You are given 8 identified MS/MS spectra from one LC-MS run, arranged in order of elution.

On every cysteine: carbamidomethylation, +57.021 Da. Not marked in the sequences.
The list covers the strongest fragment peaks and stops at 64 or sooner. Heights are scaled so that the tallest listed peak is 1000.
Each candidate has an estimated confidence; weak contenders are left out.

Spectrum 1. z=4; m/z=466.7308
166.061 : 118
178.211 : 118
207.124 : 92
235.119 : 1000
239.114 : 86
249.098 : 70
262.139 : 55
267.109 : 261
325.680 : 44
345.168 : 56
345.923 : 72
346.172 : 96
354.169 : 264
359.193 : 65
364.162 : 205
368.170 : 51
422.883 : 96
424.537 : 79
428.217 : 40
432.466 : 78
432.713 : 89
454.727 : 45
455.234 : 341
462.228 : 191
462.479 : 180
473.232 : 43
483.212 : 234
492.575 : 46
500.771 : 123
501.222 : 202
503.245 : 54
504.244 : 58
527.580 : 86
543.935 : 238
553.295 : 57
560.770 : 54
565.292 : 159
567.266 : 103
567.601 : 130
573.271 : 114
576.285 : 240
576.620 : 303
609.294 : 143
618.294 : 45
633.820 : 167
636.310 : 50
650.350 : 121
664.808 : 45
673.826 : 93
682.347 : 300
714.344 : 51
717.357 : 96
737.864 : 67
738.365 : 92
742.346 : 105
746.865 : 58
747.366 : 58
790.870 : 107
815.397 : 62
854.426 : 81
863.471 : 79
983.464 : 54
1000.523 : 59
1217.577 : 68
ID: HPHEPHEHGRPPPPDK
Estimated confidence: almost certain
Precursor neutral mass: 1862.894 Da
Order not shown by the fragments: G9-R10
Identified fragments: 262.14 y2; 359.19 y3; 553.30 y5; 650.35 y6; 325.68 y6(2+); 863.47 y8; 1000.52 y9; 500.77 y9(2+); 565.29 y10(2+); 633.82 y11(2+); 422.88 y11(3+); 682.35 y12(2+); 455.23 y12(3+); 746.87 y13(2+); 815.40 y14(2+); 543.94 y14(3+); 576.29 y15(3+); 432.47 y15(4+); 235.12 b2; 501.22 b4; 368.17 b6(2+); 573.27 b15(3+); 673.83 y12-17(2+); 737.86 y13-18(2+); 738.37 y13-17(2+); 354.17 b3-18; 483.21 b4-18; 207.12 a2; 462.23 prec-18(4+); 462.48 prec-17(4+); 239.11 int. HE-28; 249.10 int. HE-18; 267.11 int. HE; 364.16 int. PHE; 504.24 int. PPPPD; 714.34 int. PHEHGR; 432.71 y15(4+) M+1; 576.62 y15(3+) M+1; 747.37 y13(2+) M+1

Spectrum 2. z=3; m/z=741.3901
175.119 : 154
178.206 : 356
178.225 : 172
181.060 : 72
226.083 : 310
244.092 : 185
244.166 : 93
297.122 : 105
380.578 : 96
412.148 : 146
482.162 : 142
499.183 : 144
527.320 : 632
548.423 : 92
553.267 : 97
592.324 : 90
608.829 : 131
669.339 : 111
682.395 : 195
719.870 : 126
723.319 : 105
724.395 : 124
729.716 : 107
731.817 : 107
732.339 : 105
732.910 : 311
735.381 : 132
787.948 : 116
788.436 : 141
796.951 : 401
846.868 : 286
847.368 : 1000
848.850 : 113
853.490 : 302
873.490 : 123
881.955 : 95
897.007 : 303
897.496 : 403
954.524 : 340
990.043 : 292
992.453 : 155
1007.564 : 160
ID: ENADSLQTSLRPHADQLKAK
Estimated confidence: highly likely
Precursor neutral mass: 2221.148 Da
Order not shown by the fragments: E1-N2, S9-R11, P12-K20
Identified fragments: 1007.56 y9; 682.40 y12(2+); 732.91 y13(2+); 796.95 y14(2+); 853.49 y15(2+); 897.01 y16(2+); 954.52 y17(2+); 990.04 y18(2+); 244.09 b2; 724.40 y13-17(2+); 787.95 y14-18(2+); 788.44 y14-17(2+); 226.08 b2-18; 297.12 b3-18; 412.15 b4-18; 499.18 b5-18; 735.38 prec-18(3+)

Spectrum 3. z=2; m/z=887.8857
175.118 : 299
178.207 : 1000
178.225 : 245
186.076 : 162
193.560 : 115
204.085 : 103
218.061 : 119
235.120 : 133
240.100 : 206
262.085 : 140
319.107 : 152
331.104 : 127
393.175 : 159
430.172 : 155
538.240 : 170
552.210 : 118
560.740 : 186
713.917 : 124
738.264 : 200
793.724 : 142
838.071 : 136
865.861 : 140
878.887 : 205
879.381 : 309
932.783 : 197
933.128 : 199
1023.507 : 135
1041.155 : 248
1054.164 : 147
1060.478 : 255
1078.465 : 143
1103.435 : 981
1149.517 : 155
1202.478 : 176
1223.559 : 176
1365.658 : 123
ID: SGFTYVPREGECCGR
Estimated confidence: highly likely
Precursor neutral mass: 1773.757 Da
Order not shown by the fragments: S1-T4, Y5-V6, P7-E9, G10-E11, C12-G14
Identified fragments: 175.12 y1; 552.21 y4; 738.26 y6; 560.74 y9(2+); 393.18 b4; 1223.56 b11; 1103.44 y9-17; 878.89 prec-18(2+); 879.38 prec-17(2+)

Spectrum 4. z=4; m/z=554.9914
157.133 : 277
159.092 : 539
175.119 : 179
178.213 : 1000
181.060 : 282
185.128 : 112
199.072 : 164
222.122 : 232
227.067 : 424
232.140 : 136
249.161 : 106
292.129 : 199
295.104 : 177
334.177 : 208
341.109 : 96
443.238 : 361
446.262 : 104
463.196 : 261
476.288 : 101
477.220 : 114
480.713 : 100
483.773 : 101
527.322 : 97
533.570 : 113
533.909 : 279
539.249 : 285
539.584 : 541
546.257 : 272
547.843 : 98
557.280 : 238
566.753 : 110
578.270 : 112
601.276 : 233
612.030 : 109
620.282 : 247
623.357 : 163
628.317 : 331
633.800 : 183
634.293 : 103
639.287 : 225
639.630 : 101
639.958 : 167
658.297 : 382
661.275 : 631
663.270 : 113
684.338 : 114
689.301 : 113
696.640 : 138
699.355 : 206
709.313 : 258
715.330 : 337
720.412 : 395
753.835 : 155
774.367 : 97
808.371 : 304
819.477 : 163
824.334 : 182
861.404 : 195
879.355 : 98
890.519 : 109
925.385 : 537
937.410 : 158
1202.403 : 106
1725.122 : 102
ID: EDGGGWWYNRCHAANPNGR
Estimated confidence: almost certain
Precursor neutral mass: 2215.936 Da
Order not shown by the fragments: N9-H12, P16-N17
Identified fragments: 175.12 y1; 232.14 y2; 443.24 y4; 222.12 y4(2+); 557.28 y5; 628.32 y6; 699.36 y7; 633.80 y11(2+); 715.33 y12(2+); 477.22 y12(3+); 808.37 y13(2+); 539.25 y13(3+); 601.28 y14(3+); 620.28 y15(3+); 639.29 y16(3+); 658.30 y17(3+); 696.64 y18(3+); 227.07 b2-18; 341.11 b4-18; 879.36 b15-17(2+); 159.09 Imm-W; 539.58 y13(3+) M+1

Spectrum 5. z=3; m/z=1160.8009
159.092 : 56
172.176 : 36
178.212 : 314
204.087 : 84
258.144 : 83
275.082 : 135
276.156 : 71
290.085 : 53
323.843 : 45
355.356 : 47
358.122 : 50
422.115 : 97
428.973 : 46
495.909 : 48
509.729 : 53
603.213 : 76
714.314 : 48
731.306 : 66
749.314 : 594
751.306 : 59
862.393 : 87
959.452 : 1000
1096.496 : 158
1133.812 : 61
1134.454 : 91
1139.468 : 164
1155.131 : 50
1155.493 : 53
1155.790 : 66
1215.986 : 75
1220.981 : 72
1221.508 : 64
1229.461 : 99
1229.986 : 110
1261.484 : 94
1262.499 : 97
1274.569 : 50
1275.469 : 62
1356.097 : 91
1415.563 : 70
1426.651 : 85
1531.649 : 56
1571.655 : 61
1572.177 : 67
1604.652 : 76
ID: CNM[Oxidation]GYEYSERGDSVCTESGWHPLPSCEEK
Estimated confidence: highly likely
Precursor neutral mass: 3479.381 Da
Order not shown by the fragments: C1-N2, G4-E17, S18-W20, P24-E27, E28-K29
Identified fragments: 276.16 y2; 749.31 y6; 862.39 y7; 959.45 y8; 1096.50 y9; 1426.65 y12; 275.08 b2; 422.12 b3; 1261.48 b21(2+); 258.14 y2-18; 731.31 y6-18; 1221.51 y21-18(2+); 1139.47 prec-64(3+); 1155.13 prec-17(3+); 603.21 int. PSCEE; 159.09 Imm-W

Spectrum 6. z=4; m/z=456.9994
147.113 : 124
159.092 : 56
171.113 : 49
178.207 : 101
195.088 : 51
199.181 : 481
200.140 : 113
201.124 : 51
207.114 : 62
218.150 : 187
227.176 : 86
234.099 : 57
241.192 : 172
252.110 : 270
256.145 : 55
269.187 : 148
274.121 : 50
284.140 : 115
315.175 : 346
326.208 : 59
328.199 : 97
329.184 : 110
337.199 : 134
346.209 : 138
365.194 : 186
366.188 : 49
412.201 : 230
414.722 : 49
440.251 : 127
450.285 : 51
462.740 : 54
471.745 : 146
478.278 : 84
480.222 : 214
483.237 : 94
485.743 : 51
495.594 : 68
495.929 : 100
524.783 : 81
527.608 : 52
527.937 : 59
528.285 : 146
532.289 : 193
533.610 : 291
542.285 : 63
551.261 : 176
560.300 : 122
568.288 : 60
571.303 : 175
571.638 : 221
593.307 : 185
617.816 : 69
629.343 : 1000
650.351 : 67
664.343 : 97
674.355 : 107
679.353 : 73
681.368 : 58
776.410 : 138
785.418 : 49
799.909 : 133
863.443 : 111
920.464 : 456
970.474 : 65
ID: ILGGHLDAKGSFPWQAK
Estimated confidence: almost certain
Precursor neutral mass: 1823.968 Da
Order not shown by the fragments: none
Identified fragments: 147.11 y1; 218.15 y2; 346.21 y3; 532.29 y4; 629.34 y5; 315.18 y5(2+); 776.41 y6; 863.44 y7; 920.46 y8; 524.78 y9(2+); 560.30 y10(2+); 617.82 y11(2+); 674.36 y12(2+); 495.59 y13(3+); 799.91 y15(2+); 533.61 y15(3+); 571.30 y16(3+); 227.18 b2; 478.28 b5; 200.14 y2-18; 201.12 y2-17; 328.20 y3-18; 329.18 y3-17; 199.18 a2; 450.29 a5; 171.11 int. LG; 195.09 int. GH; 252.11 int. GGH; 256.15 int. PW-28; 284.14 int. PW; 365.19 int. LGGH; 412.20 int. PWQ; 483.24 int. PWQA; 159.09 Imm-W; 495.93 y13(3+) M+1; 571.64 y16(3+) M+1

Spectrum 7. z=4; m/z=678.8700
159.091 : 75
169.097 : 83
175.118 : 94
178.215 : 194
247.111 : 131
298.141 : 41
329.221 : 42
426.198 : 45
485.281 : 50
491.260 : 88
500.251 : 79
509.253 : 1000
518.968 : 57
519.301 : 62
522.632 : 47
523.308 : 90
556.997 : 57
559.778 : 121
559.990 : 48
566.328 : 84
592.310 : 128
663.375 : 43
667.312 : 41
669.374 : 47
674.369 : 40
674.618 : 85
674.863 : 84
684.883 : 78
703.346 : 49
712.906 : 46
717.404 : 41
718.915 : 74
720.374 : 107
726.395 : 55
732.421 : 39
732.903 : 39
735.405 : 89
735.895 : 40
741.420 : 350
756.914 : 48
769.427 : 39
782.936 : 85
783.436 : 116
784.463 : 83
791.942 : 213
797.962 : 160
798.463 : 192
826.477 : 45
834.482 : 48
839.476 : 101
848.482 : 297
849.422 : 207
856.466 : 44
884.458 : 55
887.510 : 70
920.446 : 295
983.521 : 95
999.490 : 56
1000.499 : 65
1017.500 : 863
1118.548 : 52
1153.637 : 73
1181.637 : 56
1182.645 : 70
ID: KSISTSLEHKVSALLTPAEQTGTWK
Estimated confidence: almost certain
Precursor neutral mass: 2711.451 Da
Order not shown by the fragments: K1-I3, S4-H9, K10-A13, A18-E19, G22-K25
Identified fragments: 491.26 y4; 592.31 y5; 720.37 y6; 920.45 y8; 1017.50 y9; 509.25 y9(2+); 1118.55 y10; 559.78 y10(2+); 329.22 b3; 983.52 b9; 684.88 b13(2+); 741.42 b14(2+); 797.96 b15(2+); 848.48 b16(2+); 703.35 y6-17; 999.49 y9-18; 500.25 y9-18(2+); 856.47 y16-18(2+); 732.42 b14-18(2+); 732.90 b14-17(2+); 839.48 b16-18(2+); 1181.64 b23-18(2+); 674.37 prec-18(4+); 674.62 prec-17(4+); 169.10 int. PA; 298.14 int. PAE; 426.20 int. PAEQ; 159.09 Imm-W; 674.86 prec-17(4+) M+1; 798.46 b15(2+) M+1; 1000.50 y9-18 M+1

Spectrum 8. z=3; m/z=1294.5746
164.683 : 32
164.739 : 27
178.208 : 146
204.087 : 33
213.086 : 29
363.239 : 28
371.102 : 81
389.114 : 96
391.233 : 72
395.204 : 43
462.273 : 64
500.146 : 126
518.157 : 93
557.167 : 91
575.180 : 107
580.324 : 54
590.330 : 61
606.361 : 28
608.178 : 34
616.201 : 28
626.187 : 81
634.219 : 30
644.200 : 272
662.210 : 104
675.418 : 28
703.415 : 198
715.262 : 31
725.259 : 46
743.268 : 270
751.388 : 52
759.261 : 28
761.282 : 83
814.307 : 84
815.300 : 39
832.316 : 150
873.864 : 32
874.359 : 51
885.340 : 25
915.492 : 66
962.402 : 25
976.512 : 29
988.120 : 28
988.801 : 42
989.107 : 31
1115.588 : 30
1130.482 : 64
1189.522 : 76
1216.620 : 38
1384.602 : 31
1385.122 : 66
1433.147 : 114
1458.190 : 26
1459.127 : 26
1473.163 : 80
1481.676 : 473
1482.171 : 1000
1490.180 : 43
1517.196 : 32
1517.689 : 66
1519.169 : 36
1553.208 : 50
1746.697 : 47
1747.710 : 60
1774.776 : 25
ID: CSGTEGSVAAPPPVAQLPDAETPSEEDCMFGNGKGYR
Estimated confidence: highly likely
Precursor neutral mass: 3880.702 Da
Order not shown by the fragments: C1-A9, P13-L17, P18-T22, P23-D27, C28-F30, G31-N32, G33-K34, G35-R37
Identified fragments: 395.20 y3; 580.32 y5; 751.39 y7; 1189.52 y10; 1746.70 y15; 873.86 y15(2+); 1130.48 y20(2+); 1384.60 y25(2+); 1433.15 y26(2+); 1481.68 y27(2+); 1517.20 y28(2+); 1473.16 y27-17(2+); 391.23 int. PPPV; 462.27 int. PPPVA; 590.33 int. PPPVAQ; 606.36 int. PPVAQL; 874.36 y15(2+) M+1; 1482.17 y27(2+) M+1; 1517.69 y28(2+) M+1; 1747.71 y15 M+1

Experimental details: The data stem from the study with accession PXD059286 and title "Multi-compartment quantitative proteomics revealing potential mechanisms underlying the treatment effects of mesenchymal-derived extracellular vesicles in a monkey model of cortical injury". Source organism: Macaca mulatta. Proteins were cut into peptides with trypsin. Acquisition details: instrument Orbitrap Fusion Lumos, fragmentation HCD.